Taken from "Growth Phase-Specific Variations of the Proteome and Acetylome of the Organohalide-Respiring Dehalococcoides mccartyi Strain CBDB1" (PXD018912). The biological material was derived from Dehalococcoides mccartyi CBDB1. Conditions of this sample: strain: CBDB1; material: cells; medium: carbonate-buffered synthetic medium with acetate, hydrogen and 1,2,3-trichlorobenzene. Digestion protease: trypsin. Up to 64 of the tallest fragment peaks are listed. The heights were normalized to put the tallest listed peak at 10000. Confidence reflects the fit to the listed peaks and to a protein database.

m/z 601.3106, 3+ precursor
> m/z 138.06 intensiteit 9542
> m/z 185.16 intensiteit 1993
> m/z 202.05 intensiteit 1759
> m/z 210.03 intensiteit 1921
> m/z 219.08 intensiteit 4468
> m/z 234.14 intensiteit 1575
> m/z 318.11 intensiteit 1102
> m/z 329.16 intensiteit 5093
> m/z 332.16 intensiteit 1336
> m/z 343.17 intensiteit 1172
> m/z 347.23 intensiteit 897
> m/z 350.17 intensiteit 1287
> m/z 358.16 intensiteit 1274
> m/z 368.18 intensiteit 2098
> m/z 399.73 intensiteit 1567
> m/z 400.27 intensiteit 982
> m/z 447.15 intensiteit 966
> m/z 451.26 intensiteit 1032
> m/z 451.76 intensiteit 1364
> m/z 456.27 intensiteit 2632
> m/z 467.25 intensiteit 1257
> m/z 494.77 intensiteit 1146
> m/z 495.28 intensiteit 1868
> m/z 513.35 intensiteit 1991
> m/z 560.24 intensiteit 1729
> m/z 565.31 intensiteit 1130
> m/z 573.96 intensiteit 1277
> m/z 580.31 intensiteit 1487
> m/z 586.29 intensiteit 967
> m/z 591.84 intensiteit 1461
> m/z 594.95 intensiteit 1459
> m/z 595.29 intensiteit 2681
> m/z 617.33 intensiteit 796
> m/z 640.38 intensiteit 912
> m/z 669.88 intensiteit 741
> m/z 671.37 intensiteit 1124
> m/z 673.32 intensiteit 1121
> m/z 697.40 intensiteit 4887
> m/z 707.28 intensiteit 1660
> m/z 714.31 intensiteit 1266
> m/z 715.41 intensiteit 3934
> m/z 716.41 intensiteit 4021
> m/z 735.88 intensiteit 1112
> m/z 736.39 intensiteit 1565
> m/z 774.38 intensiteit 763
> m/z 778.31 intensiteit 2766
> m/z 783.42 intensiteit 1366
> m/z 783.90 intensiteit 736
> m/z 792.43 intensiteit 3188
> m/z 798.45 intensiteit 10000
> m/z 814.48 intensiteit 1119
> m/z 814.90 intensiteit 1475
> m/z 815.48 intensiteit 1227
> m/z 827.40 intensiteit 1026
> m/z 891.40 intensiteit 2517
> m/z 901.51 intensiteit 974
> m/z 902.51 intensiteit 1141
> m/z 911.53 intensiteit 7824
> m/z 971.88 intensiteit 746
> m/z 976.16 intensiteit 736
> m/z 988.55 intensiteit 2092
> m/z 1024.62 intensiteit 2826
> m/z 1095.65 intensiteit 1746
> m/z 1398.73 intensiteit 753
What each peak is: {"234.14": "y2 +SK", "347.23": "y3 +I", "640.38": "y6 +GHV", "697.40": "y7 +G", "798.45": "y8 +T", "399.73": "y8++", "911.53": "y9 +L", "456.27": "y9++", "1024.62": "y10 +I", "1095.65": "y11 +A", "671.37": "y13++ +DM", "735.88": "y14++ +E", "792.43": "y15++ +L", "219.08": "b2 +AM(ox)", "332.16": "b3 +L", "707.28": "b6 +EDM", "778.31": "b7 +A", "891.40": "b8 +I", "783.42": "y15-H2O++", "714.31": "b7-CH4SO", "827.40": "b8-CH4SO", "318.11": "DMA internal", "358.16": "LED internal", "447.15": "EDMA internal", "736.39": "y14++ 13C"}
Ranked matches:
* AM(ox)LEDMAILTGGHVISK	99%
Monoisotopic mass: 1800.9114 Da
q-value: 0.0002
Taxon: Dehalococcoides mccartyi
Neutral mass: 1800.910 Da
Residues whose order the peaks leave open: A1-M2, D5-M6, G12-V14, S16-K17